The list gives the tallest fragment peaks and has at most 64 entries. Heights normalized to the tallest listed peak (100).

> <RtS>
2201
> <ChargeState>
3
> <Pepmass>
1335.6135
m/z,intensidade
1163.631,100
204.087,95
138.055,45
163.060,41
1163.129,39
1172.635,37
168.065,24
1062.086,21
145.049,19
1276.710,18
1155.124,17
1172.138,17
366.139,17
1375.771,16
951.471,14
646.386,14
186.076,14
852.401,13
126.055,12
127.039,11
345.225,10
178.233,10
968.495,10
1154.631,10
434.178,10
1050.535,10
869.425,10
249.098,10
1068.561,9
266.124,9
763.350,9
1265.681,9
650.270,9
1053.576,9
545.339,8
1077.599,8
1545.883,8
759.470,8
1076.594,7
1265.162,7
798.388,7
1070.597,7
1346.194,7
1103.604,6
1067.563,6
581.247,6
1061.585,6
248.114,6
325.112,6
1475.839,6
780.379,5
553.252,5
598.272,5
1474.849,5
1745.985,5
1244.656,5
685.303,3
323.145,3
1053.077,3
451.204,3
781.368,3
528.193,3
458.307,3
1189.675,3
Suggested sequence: QHGQFSLAVVSLN[Glycan:HexNAc2Hex9]ITSLGLR (0.90)
Chemical formula: C165H274N30O83
Monoisotopic mass: 4003.8142 Da
Precursor error: +1.1 ppm
Cleavages seen: 14 of 19
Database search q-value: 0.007
Protein: Epidermal growth factor receptor (EGFR, P00533)
Protein positions: 432-451
Protein's organism: Homo sapiens
Precursor neutral mass: 4003.819 Da
Identified fragments:
345.23	y3
458.31	y4
545.34	y5
646.39	y6
759.47	y7
266.12	b2
323.15	b3
451.20	b4
598.27	b5
685.30	b6
798.39	b7
869.43	b8
968.50	b9
1067.56	b10
248.11	b2-H2O
249.10	b2-NH3
434.18	b4-NH3
581.25	b5-NH3
780.38	b7-H2O
781.37	b7-NH3
852.40	b8-NH3
951.47	b9-NH3
1050.54	b10-NH3
138.06	ox HexNAc fragment
168.07	ox HexNAc-2H2O
186.08	ox HexNAc-H2O
204.09	ox HexNAc
366.14	ox HexHexNAc
528.19	ox Hex2HexNAc
1070.60	Y0++
1172.14	Y1++
1172.64	Y1++ isotope

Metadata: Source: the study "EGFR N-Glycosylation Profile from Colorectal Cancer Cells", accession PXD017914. Material from Homo sapiens was analysed. The peptides result from digestion with trypsin. Fragmentation by HCD; spectra measured on Orbitrap Fusion.